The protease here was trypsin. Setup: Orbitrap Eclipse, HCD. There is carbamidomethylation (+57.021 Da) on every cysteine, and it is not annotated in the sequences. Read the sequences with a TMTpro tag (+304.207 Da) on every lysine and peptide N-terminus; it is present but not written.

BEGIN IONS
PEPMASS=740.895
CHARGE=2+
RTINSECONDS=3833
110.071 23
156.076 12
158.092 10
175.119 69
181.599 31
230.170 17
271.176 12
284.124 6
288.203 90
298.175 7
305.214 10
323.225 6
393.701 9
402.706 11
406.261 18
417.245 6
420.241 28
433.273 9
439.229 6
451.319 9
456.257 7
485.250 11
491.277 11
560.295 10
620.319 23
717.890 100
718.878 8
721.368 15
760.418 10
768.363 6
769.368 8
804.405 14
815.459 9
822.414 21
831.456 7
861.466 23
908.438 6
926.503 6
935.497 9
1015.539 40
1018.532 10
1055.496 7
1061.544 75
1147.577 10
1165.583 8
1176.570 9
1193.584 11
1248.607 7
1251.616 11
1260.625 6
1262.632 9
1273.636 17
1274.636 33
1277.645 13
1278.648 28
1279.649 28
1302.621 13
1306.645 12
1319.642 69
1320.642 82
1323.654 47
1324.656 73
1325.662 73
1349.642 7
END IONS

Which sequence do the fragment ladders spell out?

Precursor m/z 740.895, charge 2+, neutral mass 1479.775 Da.

y series | from C-terminus | start H2O + H+ (19.018):
y1 175.119: +156.101 = R
y2 288.203: +113.084 = L/I
y3 417.245: +129.042 = E
y(n) 760.418: +343.173 = a gap, left open
y(n) 861.466: +101.048 = T
y(n) 1061.544: +200.078 = a mass that would fit A + E
Difference between MH+ and the last y ion: 419.24 = D with the terminal +304.21

b ions, from the N-terminus, starting at a proton (1.007):
b1 420.241: +419.234 = D with the terminal +304.21
b2 491.277: +71.036 = A
b3 620.319: +129.042 = E
b4 721.368: +101.049 = T
b5 822.414: +101.046 = T
b6 935.497: +113.083 = L/I
b8 1193.584: +258.087 = a mass that would fit E + E
Final b -> MH+ less water: 269.19 = a mass that would fit L/I + R

b 935.497 plus y 417.245 differs from the neutral mass plus two protons by 129.05 = a mass that would fit E

Reading, N- to C-terminus: DAETTL(129.05 Da)ELR (unresolved stretches are given as masses). L = Leu or Ile.

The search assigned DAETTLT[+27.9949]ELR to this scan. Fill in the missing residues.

T[+27.9949] accounts for the 129.05 gap (calc. 129.043).
Calculated mass 1479.774 Da; observed 1479.775 Da.

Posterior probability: 0.90
Labelled peaks: y1-17 at 158.092, y1 at 175.119, y2-17 at 271.176, y2 at 288.203, whole tag at 305.214, y3 at 417.245, b1 at 420.241, b2 at 491.277, b3 at 620.319, b4 at 721.368, y6 at 760.418, b5-18 at 804.405, b5 at 822.414, y7 at 861.466, b6 at 935.497, y9 at 1061.544, a8 at 1165.583, b8 at 1193.584